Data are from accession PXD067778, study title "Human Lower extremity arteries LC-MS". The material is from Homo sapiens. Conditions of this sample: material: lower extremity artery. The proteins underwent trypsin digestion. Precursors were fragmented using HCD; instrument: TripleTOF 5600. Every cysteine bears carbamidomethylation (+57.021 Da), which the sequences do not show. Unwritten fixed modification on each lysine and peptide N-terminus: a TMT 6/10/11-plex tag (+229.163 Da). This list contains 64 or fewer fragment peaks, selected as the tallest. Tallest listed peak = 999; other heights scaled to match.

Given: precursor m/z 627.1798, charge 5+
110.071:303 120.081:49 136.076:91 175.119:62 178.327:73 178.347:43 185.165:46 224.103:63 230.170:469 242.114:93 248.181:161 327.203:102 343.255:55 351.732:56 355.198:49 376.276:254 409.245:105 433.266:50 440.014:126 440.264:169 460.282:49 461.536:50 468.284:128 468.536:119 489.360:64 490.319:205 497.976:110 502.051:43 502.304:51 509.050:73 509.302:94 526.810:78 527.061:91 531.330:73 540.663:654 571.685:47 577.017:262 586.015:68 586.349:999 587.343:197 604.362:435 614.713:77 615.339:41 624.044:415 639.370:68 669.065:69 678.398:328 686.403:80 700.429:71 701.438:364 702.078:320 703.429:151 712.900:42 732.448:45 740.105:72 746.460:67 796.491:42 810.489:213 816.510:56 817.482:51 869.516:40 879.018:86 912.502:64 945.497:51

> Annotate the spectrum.
mz,ion
110.071,imm. H
120.081,imm. F
136.076,imm. Y
230.170,whole tag
327.203,int. LVN
351.732,b_2++
376.276,y_1
409.245,b_3++
460.282,b_6+++
490.319,y_2
497.976,b_7+++
540.663,b_8+++
586.349,b_9+++
604.362,y_3
624.044,b_10+++
678.398,b_11+++
686.403,y_4-NH3
702.078,b_12+++
703.429,y_4
746.460,b_7++
810.489,b_8++
816.510,y_5
817.482,b_3
879.018,b_9++

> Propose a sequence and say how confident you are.
KDDFKGLQHLYALVLVNNK
Confidence: very strong, 99%

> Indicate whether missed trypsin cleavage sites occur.
The number of missed sites is 2: after K1 and K5.

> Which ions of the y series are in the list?
y1, y2, y3, y4 and y5.